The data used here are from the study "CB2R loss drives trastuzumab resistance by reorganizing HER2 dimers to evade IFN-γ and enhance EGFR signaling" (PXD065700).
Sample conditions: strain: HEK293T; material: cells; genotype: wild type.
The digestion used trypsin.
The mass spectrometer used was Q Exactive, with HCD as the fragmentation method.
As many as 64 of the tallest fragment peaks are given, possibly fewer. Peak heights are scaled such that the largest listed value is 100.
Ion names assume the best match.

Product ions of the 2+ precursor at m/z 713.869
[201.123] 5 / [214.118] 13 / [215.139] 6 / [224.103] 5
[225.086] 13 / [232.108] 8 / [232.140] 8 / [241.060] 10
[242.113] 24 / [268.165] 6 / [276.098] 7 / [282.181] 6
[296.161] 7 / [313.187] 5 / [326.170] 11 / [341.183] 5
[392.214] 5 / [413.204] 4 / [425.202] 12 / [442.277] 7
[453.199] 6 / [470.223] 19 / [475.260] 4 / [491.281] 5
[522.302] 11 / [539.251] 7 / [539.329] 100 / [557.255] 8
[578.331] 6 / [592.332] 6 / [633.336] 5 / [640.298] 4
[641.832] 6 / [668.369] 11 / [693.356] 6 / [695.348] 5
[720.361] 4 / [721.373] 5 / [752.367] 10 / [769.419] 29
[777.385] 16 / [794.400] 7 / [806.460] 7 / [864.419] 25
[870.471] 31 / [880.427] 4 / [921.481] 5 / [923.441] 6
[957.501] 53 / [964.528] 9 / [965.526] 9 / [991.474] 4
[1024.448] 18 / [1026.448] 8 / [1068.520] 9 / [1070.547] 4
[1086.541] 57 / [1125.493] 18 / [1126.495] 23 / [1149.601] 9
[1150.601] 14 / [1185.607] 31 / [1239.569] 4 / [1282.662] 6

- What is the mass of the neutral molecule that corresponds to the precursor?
  First m/z − 1.00728, then × 2: 1425.723 Da.

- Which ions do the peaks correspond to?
  y4 442.277, y5 539.329, y6 668.369, y7 769.419, y8 870.471, y9 957.501, y10 1086.541, y11 1185.607, y12 1282.662, y12++ 641.832, b2 242.113, b3 341.183, b4 470.223, b5 557.255, y5-NH3 522.302, b2-H2O 224.103, b5-H2O 539.251, b6-H2O 640.298, a2 214.118, a3 313.187, int. PAV 268.165, int. PVE 326.170, int. PVES 413.204, int. TEPP 425.202

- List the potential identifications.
  [Carbamidomethyl]-SPVESTTEPPAVR
Reliability: 0.85
Alternative assignments: none found

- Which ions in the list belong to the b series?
  b2, b3, b4 and b5.

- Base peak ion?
  m/z 539.329 is due to y5, that is, the last 5 residues (PPAVR), charge 1+.

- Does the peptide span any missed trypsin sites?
  No missed cleavages.

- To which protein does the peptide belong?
  Protein transport protein Sec24C (SEC24C, P53992), residues 957 to 969.